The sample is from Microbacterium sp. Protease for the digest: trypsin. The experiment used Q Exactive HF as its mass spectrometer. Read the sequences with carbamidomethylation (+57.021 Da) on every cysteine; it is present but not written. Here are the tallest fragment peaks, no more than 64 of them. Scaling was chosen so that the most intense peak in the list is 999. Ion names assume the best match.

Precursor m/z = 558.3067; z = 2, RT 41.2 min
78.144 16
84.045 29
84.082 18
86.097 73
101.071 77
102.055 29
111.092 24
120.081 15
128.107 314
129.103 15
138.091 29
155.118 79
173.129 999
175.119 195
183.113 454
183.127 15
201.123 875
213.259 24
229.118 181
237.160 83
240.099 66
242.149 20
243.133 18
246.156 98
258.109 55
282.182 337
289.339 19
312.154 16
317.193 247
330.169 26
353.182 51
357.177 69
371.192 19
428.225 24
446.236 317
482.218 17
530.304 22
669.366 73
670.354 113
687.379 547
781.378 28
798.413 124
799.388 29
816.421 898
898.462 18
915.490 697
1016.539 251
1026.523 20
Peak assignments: {"y1": 175.119, "y2": 246.156, "y3": 317.193, "y4": 446.236, "y6": 687.379, "y7": 816.421, "y8": 915.490, "y9": 1016.539, "b2": 201.123, "y4-H2O": 428.225, "y6-H2O": 669.366, "y6-NH3": 670.354, "y7-H2O": 798.413, "y7-NH3": 799.388, "y8-NH3": 898.462, "b2-H2O": 183.113, "b3-H2O": 282.182, "a2": 173.129, "int. VE": 229.118, "int. EQ-H2O": 240.099, "int. QL": 242.149, "int. LE": 243.133, "int. EQ": 258.109, "int. TVE-H2O": 312.154, "int. TVE": 330.169, "int. EQL-H2O": 353.182, "int. VEQ": 357.177, "int. EQL": 371.192, "imm. E-H2O": 84.045, "imm. L/I": 86.097, "imm. Q": 101.071, "imm. E": 102.055}
Possible identities:
- VTVEQLEAAR: 99%
Mods: none; Formula: C47H82N14O17; Theoretical neutral mass: 1114.5982 Da; Matched intensity: 90%; Cleavages seen: 8 of 9; Measured neutral mass: 1114.599 Da; Residues whose order the peaks leave open: Q5-L6